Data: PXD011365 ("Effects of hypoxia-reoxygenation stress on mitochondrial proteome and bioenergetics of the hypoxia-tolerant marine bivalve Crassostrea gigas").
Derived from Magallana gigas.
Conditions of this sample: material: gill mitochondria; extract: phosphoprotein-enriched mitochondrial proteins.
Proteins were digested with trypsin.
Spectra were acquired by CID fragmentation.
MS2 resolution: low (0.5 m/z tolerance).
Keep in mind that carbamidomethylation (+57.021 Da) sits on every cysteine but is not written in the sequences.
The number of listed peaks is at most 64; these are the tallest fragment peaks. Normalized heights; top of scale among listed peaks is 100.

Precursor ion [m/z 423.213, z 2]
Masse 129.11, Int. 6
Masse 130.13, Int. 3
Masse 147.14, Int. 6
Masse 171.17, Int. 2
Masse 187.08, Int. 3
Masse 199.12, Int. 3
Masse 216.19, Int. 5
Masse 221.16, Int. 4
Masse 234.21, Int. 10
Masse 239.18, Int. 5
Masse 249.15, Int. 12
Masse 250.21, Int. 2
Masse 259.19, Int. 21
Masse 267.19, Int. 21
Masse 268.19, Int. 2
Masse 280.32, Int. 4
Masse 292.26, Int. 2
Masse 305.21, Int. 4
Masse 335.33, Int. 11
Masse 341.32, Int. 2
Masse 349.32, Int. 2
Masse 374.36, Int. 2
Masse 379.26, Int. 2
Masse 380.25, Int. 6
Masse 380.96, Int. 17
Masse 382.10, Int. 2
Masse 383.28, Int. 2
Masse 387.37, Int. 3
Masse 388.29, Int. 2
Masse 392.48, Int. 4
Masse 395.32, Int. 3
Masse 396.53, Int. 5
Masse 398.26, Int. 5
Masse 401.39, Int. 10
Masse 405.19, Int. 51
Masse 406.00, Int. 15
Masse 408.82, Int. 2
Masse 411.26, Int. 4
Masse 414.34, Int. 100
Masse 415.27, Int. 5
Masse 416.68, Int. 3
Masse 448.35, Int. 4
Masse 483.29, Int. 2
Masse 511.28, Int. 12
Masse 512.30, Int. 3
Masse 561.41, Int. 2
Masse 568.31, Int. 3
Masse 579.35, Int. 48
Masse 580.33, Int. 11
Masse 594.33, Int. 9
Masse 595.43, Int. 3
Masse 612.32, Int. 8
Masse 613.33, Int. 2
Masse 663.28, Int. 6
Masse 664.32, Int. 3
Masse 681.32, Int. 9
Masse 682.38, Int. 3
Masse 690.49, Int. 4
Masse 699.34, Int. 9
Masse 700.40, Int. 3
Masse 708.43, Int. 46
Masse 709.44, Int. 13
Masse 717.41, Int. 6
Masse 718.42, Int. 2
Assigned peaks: 147.14 y1 | 234.21 y2 | 335.33 y3 | 448.35 y4 | 579.35 y5 | 708.43 y6 | 267.19 b2 | 398.26 b3 | 511.28 b4 | 612.32 b5 | 699.34 b6 | 129.11 y1-H2O | 561.41 y5-H2O | 690.49 y6-H2O | 249.15 b2-H2O | 380.25 b3-H2O | 594.33 b5-H2O | 681.32 b6-H2O | 239.18 a2 | 483.29 a4 | 414.34 p-H2O²⁺ | 512.30 b4 M+1 | 580.33 y5 M+1 | 595.43 b5-H2O M+1 | 613.33 b5 M+1 | 682.38 b6-H2O M+1 | 700.40 b6 M+1 | 709.44 y6 M+1
Best hit: HEMITSK
ID confidence: 99%
PTMs: none
Elemental formula: C35H60N10O12S
Explained intensity: 64%
Bond coverage: 6 of 6
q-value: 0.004
Neutral mass: 844.411 Da
Peptide ends: one end was not made by the enzyme